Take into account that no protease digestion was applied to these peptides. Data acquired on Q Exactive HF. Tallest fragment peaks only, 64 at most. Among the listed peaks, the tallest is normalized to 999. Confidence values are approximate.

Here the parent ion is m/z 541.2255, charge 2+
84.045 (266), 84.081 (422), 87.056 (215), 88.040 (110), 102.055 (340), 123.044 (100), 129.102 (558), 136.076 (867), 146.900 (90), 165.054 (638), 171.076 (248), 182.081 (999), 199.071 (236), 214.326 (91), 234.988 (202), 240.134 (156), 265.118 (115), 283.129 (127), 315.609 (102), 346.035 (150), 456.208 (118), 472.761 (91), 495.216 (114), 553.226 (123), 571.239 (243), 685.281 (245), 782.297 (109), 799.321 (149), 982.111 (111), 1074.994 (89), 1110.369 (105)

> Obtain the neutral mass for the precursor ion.
By the relation M = (m/z − 1.00728) × 2, M is 1080.436 Da.

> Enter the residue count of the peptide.
The peptide is 9 residues long.

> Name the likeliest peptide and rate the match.
[Gln->pyro-Glu]-QSEKDNNTY (99%)

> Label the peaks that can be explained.
- 182.081: y1
- 283.129: y2
- 199.071: b2
- 456.208: b4
- 571.239: b5
- 685.281: b6
- 799.321: b7
- 265.118: y2-H2O
- 553.226: b5-H2O
- 782.297: b7-NH3
- 84.045: a1
- 171.076: a2
- 84.081: imm(K-NH3)
- 87.056: imm(N)
- 88.040: imm(D)
- 102.055: imm(E)
- 136.076: imm(Y)

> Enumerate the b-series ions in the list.
b2, b4, b5, b6 and b7.

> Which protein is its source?
Immunoglobulin superfamily member 6 (IGSF6, O95976), residues 221 to 229.

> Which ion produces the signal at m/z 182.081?
That's y1 at m/z 182.081, in other words the last residue (Y), charge 1+.

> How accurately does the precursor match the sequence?
The theoretical m/z is 541.2253, which gives an error of +0.4 ppm.